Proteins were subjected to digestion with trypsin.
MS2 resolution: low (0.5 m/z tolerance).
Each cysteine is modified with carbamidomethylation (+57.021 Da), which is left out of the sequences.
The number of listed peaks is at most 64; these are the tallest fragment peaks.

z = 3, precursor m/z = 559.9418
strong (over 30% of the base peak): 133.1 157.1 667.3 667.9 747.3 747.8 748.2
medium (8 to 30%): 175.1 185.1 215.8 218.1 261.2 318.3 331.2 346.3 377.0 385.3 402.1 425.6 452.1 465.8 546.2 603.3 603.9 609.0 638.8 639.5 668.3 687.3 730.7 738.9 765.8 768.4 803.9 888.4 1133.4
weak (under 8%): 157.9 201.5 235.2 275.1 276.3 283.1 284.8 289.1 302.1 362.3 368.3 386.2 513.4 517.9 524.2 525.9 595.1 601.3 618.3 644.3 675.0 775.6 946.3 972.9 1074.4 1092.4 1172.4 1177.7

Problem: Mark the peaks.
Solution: 175.1 (y1), 687.3 (y5), 425.6 (y6++), 517.9 (y8++), 546.2 (y9++), 603.3 (y10++), 667.3 (y12++), 747.8 (y13++), 803.9 (y14++), 185.1 (b2), 644.3 (b7), 513.4 (y4-H2O), 157.1 (a2 or y1-H2O), 402.1 (b4 or y3), 638.8 (y11++ or b12++)

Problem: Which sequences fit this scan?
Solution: AICGANGSPYRENLR
Est. probability: 99%

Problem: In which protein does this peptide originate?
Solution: Angiogenin (Ang, P21570), residues 79 to 93.

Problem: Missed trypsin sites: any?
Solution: 1 in total, after R11.

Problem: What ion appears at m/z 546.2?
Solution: The signal at m/z 546.2 corresponds to y9++, namely the last 9 residues (GSPYRENLR), charge 2+.

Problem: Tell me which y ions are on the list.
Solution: y1, y5, y6, y8, y9, y10, y12, y13 and y14.